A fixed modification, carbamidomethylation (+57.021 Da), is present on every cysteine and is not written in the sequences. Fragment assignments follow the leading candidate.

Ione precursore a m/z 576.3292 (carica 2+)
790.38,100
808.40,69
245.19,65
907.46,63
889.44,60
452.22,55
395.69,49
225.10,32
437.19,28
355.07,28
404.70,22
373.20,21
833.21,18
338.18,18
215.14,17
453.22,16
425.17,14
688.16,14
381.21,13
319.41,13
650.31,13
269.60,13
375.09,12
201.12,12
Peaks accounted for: 245.19 y2 | 225.10 b2 | 338.18 b3 | 452.22 b4 | 808.40 b8 | 404.70 b8^2+ | 907.46 b9 | 790.38 b8-H2O | 395.69 b8-H2O^2+ | 889.44 b9-H2O | 201.12 int(TV)
Candidates, best first: {"SHINPTGTVLL": "99%"}
Modified residues: none | Chemical formula: C51H86N14O16 | Calculated mass: 1150.6346 Da | Backbone bonds with an ion: 5 of 10 | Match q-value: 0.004 | Measured neutral mass: 1150.644 Da | Termini: one end was not made by the enzyme

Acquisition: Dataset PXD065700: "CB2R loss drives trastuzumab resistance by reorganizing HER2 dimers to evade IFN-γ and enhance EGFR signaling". Sampled organism(s): Homo sapiens. Sample conditions: strain: HEK293T; material: cells; genotype: HER2 and HA-CB2R overexpression. Digestion of the proteins employed trypsin. Mass spectrometer: Q Exactive. Fragmentation method: HCD.